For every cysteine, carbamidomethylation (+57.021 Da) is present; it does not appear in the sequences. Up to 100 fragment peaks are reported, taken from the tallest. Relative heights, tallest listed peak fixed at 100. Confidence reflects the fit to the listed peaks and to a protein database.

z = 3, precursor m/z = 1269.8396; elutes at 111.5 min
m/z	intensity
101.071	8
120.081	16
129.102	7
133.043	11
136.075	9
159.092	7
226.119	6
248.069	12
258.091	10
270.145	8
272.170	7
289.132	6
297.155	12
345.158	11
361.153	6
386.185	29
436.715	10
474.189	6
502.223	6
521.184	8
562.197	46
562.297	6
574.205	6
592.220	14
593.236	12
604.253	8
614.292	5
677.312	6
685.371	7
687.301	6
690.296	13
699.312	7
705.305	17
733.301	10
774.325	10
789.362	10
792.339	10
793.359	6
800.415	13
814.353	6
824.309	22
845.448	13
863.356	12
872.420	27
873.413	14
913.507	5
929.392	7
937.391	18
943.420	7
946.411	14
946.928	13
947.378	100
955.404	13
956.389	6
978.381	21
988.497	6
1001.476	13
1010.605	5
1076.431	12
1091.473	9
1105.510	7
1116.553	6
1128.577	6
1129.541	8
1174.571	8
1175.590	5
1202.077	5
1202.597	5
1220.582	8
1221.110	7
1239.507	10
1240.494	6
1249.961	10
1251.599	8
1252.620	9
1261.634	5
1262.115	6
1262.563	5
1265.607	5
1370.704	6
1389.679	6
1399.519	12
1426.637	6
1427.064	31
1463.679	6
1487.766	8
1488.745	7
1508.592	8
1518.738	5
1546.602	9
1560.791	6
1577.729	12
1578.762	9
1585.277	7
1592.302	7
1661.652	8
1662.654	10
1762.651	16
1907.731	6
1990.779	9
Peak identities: [(947.38, "y8"), (562.20, "y5"), (1427.06, "y23++"), (386.19, "int. PCK"), (937.39, "b8-H2O"), (705.31, "b6"), (1762.65, "y14"), (120.08, "Imm-F"), (592.22, "b5"), (955.40, "b8"), (690.30, "y6"), (1076.43, "y9"), (248.07, "b2"), (297.16, "int. PAQ"), (1399.52, "y11"), (133.04, "Imm-C(cam)"), (345.16, "int. ICA"), (792.34, "b7"), (774.33, "b7-H2O"), (1239.51, "y10"), (1546.60, "y12"), (136.08, "Imm-Y"), (1990.78, "y16"), (521.18, "b4"), (604.25, "int. PAQCF"), (1508.59, "y24++"), (101.07, "Imm-Q"), (699.31, "int. PCKPSE"), (361.15, "b3"), (687.30, "b6-H2O"), (677.31, "a6"), (474.19, "y8++"), (574.21, "b5-H2O")]
Candidate sequences:
* SCICALSYPAQCFCVDITDFCYEPCKPSEDD, confident
Mods: only the fixed ones
Elemental formula: C160H235N39O57S6
Calculated monoisotopic mass: 3806.5013 Da
Bonds covered: 16 of 30
Specificity: one end was not made by the enzyme
Residues whose order the peaks leave open: S1-C2, P9-V15, D16-I17, T18-D19, P24-C25, P27-D31

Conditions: Conditions of this sample: material: tempeh; extract: SDS lysate, S-Trap tryptic peptides. The protein sample was treated with trypsin for digestion. Data were collected with HCD fragmentation on Orbitrap Exploris 480.